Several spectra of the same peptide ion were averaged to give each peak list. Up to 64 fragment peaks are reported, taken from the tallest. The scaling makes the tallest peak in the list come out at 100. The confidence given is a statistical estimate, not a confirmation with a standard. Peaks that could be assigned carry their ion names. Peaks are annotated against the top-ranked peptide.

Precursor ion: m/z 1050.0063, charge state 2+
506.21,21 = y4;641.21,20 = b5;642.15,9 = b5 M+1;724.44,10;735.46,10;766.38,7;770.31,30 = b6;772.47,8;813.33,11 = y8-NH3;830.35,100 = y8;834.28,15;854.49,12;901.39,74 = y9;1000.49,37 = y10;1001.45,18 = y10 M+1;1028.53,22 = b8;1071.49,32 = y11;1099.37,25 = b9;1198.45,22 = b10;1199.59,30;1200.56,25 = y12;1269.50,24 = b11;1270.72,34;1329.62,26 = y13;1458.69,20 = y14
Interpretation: VFEQHEEEAVAPGAVHGHR [strong, 90%]
PTMs: none; Chemical formula: C91H135N29O29; Intensity explained: 80%; Residues whose order the peaks leave open: V1-H5, P12-V15, H16-R19

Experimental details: Material from Zea mays was analysed. Fragmentation type: HCD. Expect fragment mass errors of up to 0.5 m/z.